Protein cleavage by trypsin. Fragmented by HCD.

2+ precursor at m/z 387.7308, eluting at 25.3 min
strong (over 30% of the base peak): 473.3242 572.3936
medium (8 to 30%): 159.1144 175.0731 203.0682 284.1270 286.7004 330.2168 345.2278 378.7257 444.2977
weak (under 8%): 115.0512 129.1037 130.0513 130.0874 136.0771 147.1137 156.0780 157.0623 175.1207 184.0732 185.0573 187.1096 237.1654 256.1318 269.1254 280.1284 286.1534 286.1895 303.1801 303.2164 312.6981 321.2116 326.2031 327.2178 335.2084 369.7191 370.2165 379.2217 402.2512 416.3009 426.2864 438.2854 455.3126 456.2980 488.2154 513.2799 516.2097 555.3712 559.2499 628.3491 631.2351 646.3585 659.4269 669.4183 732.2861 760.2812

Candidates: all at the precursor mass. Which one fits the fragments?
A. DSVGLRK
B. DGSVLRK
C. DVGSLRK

(A)
Matched b and y fragment ions: 11 for A, 6 for B and 6 for C.

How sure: high, 99%
Peaks accounted for: 129.1037 (y(1)-H2O), 130.0874 (y(1)-NH3), 147.1137 (y(1)), 159.1144 (SV-CO internal), 175.0731 (a(2)), 185.0573 (b(2)-H2O), 187.1096 (SV internal), 203.0682 (b(2)), 237.1654 (y(4) 2+), 284.1270 (b(3)-H2O), 286.1895 (y(2)-NH3), 286.7004 (y(5) 2+), 303.2164 (y(2)), 321.2116 (y(6)-H2O 2+), 327.2178 (GLR internal), 330.2168 (y(6) 2+), 378.7257 (precursor-H2O 2+), 379.2217 (precursor-NH3 2+), 416.3009 (y(3)), 426.2864 (VGLR internal), 455.3126 (y(4)-H2O), 456.2980 (y(4)-NH3), 473.3242 (y(4)), 555.3712 (y(5)-NH3), 572.3936 (y(5)), 628.3491 (b(6)), 659.4269 (y(6))